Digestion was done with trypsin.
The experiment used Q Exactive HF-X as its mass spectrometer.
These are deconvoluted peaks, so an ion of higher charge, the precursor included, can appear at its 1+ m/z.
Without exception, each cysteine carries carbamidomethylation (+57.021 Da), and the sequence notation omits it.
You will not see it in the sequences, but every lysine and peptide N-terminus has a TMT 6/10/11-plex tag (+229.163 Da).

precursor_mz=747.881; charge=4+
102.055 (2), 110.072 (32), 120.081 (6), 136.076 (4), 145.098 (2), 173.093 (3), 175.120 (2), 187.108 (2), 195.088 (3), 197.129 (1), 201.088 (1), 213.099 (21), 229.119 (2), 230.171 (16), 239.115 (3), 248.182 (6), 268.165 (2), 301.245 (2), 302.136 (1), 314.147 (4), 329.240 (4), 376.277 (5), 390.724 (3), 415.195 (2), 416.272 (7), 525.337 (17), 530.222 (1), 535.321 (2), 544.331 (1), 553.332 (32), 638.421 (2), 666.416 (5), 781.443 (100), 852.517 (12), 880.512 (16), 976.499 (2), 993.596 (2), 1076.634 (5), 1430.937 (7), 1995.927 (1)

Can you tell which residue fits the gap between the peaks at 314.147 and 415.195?
Spacing 101.048 -> threonine (T), residue mass 101.048.

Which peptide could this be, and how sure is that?
1) VSHIDVITAEMAKDFVEDDTTHG (0.99)

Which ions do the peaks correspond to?
* 102.06 = immonium E
* 110.07 = immonium H
* 120.08 = immonium F
* 145.10 = internal TA-CO
* 173.09 = internal TA
* 195.09 = y2-H2O
* 201.09 = internal AE
* 213.10 = y2
* 229.12 = internal ID
* 230.17 = whole tag
* 239.12 = internal TH
* 268.17 = b3-H2O 2+
* 301.25 = a1
* 302.14 = internal TAE
* 314.15 = y3
* 329.24 = b1
* 415.20 = y4
* 416.27 = b2
* 525.34 = a3
* 530.22 = y5
* 535.32 = b3-H2O
* 544.33 = internal AKD
* 553.33 = b3
* 638.42 = a4
* 666.42 = b4
* 781.44 = b5
* 852.52 = a6
* 880.51 = b6
* 993.60 = b7
* 1076.63 = b8-H2O
* 1995.93 = y16

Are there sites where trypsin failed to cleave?
1 found, after K13.